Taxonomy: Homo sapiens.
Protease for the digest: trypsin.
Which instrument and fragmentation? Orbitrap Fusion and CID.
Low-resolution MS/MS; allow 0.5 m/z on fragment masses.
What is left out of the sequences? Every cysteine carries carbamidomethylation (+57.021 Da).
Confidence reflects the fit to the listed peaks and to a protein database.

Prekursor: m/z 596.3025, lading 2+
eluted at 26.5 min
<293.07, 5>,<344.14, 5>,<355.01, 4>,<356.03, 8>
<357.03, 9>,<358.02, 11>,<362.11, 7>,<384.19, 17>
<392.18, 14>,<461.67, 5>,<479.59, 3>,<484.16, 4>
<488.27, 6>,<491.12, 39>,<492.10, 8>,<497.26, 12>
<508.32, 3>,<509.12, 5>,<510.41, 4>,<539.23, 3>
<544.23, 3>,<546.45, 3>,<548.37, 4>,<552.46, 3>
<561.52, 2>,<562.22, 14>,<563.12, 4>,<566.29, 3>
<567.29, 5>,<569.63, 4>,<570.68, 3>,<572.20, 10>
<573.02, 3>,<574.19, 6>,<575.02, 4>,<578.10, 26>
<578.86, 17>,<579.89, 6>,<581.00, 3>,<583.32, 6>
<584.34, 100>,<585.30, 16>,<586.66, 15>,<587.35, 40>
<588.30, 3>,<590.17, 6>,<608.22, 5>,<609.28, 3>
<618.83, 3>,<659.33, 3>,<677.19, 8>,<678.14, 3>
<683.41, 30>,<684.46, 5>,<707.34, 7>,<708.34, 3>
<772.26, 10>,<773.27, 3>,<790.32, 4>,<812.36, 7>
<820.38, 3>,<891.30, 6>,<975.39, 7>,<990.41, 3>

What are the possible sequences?
ESYEVSLTQK[Label:13C(6)15N(2)] (prob. 0.99)

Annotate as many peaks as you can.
[(362.11, "b3-H2O"), (384.19, "y3"), (491.12, "b4-H2O"), (492.10, "b4-H2O+i"), (497.26, "y4"), (509.12, "b4"), (566.29, "y5-H2O"), (567.29, "y5-NH3"), (584.34, "y5"), (585.30, "y5+i"), (587.35, "parent-H2O^2"), (590.17, "b5-H2O"), (608.22, "b5"), (677.19, "b6-H2O"), (678.14, "b6-H2O+i"), (683.41, "y6"), (684.46, "y6+i"), (790.32, "b7-H2O"), (812.36, "y7"), (891.30, "b8-H2O"), (975.39, "y8")]

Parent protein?
OCIA domain-containing protein 1 (OCIAD1, Q9NX40), residues 208 to 217.

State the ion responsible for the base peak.
The peak at m/z 584.34 comes from y5, that is, the last 5 residues (SLTQK), charge 1+.

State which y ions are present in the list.
y3, y4, y5, y6, y7 and y8.